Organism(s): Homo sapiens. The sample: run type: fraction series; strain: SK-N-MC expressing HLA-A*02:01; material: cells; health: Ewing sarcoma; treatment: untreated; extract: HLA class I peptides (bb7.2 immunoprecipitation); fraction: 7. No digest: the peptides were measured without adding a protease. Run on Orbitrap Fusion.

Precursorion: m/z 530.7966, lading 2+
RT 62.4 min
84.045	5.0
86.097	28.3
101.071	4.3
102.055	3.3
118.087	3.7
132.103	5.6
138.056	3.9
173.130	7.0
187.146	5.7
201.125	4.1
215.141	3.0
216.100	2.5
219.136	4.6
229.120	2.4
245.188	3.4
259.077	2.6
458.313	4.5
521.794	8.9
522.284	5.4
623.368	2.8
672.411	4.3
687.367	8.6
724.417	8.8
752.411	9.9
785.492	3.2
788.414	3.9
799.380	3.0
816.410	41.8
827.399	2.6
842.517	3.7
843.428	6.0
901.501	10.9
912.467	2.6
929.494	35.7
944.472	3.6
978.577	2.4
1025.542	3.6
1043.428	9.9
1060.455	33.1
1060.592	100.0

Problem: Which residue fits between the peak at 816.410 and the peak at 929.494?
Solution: With a residue mass of 113.084, leucine or isoleucine (L/I) matches the gap of 113.084.

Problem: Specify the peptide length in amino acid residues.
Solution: 9 residues.

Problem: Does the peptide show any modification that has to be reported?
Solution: Yes, it bears oxidation on M2.

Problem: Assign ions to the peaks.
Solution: {"132.103": "y1", "245.188": "y2", "842.517": "y7", "687.367": "b6", "816.410": "b7", "929.494": "b8", "623.368": "b6-CH4SO", "752.411": "b7-CH4SO", "799.380": "b7-NH3", "912.467": "b8-NH3", "788.414": "a7", "901.501": "a8", "521.794": "p-H2O^2+", "522.284": "p-NH3^2+", "1060.592": "p", "84.045": "immonium E-H2O", "86.097": "immonium L/I", "101.071": "immonium Q", "102.055": "immonium E"}

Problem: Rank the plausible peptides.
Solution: AM[+15.9949]ARLQELL
Match probability: 0.95